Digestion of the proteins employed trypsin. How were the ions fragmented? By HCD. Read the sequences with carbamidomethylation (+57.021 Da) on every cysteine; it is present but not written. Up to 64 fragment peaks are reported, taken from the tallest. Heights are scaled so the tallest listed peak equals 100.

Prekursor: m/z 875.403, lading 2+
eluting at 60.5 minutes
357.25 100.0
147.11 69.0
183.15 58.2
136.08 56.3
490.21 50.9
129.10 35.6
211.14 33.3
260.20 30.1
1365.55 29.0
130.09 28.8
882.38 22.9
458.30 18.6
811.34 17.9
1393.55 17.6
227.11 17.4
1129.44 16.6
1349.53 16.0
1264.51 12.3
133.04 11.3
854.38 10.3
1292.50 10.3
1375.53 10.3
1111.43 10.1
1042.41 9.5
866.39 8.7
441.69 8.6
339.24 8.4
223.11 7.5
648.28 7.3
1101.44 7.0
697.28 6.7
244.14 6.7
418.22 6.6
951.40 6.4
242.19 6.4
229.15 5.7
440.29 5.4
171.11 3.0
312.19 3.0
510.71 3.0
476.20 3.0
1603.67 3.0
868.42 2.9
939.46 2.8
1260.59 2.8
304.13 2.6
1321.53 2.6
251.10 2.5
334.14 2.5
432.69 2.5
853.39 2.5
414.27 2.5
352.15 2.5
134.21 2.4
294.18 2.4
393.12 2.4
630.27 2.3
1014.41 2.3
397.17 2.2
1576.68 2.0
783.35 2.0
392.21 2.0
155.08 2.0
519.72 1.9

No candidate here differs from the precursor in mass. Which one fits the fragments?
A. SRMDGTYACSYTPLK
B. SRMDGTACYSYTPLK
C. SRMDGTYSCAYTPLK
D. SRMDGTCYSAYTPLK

(A)
The counts of b and y ions that match are 18 for A, 14 for B, 15 for C and 13 for D.

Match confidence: high
Peak annotations: [(147.11, "y1"), (260.20, "y2"), (357.25, "y3"), (458.30, "y4"), (868.42, "y7"), (939.46, "y8"), (1260.59, "y11"), (244.14, "b2"), (490.21, "b4"), (648.28, "b6"), (811.34, "b7"), (882.38, "b8"), (441.69, "b8^2"), (1042.41, "b9"), (1129.44, "b10"), (1292.50, "b11"), (1393.55, "b12"), (697.28, "b12^2"), (129.10, "y1-18"), (130.09, "y1-17"), (242.19, "y2-18"), (339.24, "y3-18"), (440.29, "y4-18"), (227.11, "b2-17"), (630.27, "b6-18"), (397.17, "b7-18^2"), (432.69, "b8-18^2"), (1111.43, "b10-18"), (1375.53, "b12-18"), (783.35, "a7"), (854.38, "a8"), (1014.41, "a9"), (1101.44, "a10"), (1264.51, "a11"), (1365.55, "a12"), (866.39, "prec-18^2"), (183.15, "internal-PL-28"), (211.14, "internal-PL"), (223.11, "internal-SY-28"), (251.10, "internal-SY"), (294.18, "internal-TPL-18"), (312.19, "internal-TPL"), (334.14, "internal-SYT-18"), (352.15, "internal-SYT"), (133.04, "immonium C(cam)"), (136.08, "immonium Y")]